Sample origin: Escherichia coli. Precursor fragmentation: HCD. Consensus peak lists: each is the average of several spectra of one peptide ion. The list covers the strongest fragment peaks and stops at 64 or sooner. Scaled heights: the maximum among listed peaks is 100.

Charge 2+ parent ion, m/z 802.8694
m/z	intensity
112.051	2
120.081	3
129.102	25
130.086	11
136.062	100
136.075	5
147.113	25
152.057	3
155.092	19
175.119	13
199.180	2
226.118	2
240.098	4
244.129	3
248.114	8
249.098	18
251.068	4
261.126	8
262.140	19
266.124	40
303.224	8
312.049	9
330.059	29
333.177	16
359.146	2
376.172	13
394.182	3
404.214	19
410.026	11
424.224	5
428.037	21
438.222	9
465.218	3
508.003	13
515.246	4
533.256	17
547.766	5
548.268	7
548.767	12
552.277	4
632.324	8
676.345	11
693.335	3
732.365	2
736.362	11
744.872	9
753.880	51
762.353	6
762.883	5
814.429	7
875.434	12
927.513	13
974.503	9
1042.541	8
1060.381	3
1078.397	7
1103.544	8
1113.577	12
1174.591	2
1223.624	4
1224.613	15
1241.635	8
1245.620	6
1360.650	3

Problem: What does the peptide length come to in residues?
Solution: 14 residues in total.

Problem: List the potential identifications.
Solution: HQQADLS(ph)LVEAADK
ID confidence: very high, 99%

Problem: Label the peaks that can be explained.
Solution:
precursor-H3PO4++ 753.880
b2+ 266.124
y1-H2O+ 129.102
y1+ 147.113
y4+ 404.214
y2+ 262.140
b2-NH3+ 249.098
y5+ 533.256
y3+ 333.177
y9-H3PO4+ 927.513
b3-H2O+ 376.172
y11-H3PO4+ 1113.577
b8-H3PO4+ 875.434
y1-NH3+ 130.086
b8-H3PO4++ 438.222
b9-H3PO4+ 974.503
b10-H3PO4+ 1103.544
b2-H2O+ 248.114
y10-H3PO4+ 1042.541
y12-H3PO4+ 1241.635
y6+ 632.324
y8-H3PO4+ 814.429
b7-H3PO4+ 762.353
b12-H3PO4+ 1245.620
y5-H2O+ 515.246
b10-H3PO4++ 552.277
b3+ 394.182
b13-H3PO4+ 1360.650
b6+ 693.335
b4+ 465.218
y2-H2O+ 244.129
b11-H3PO4+ 1174.591

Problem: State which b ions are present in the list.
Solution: b2, b3, b4 and b6.